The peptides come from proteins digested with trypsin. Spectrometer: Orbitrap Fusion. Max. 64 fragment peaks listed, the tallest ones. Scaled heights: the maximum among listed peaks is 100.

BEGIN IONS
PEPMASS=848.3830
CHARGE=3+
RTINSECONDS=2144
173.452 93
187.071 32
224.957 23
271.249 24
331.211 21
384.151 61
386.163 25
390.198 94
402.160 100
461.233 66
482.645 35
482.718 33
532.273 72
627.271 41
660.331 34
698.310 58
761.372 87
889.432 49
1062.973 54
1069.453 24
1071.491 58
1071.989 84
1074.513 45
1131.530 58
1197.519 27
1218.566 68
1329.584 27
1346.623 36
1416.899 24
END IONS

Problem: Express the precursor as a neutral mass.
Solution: Multiplying (m/z − 1.00728) by 3 gives a neutral mass of 2542.127 Da.

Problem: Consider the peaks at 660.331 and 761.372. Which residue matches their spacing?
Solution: Taking the difference yields 101.041, in agreement with threonine (T), residue mass 101.048.

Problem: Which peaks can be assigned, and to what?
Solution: 390.20 = y(4), 461.23 = y(5), 532.27 = y(6), 660.33 = y(7), 761.37 = y(8), 889.43 = y(9), 1074.51 = y(11), 1131.53 = y(12), 1218.57 = y(13), 1346.62 = y(14), 1071.49 = y(23)^2, 402.16 = b(4), 627.27 = b(7), 698.31 = b(8), 1197.52 = b(13), 1329.58 = y(14)-17, 1062.97 = y(23)-17^2, 384.15 = b(4)-18, 187.07 = int(GE), 386.16 = int(QQE), 1071.99 = y(23)^2 iso1

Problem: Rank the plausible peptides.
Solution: {"QSGEPGAAGGQQEQSGGQQTQAAGGEK": "almost certain"}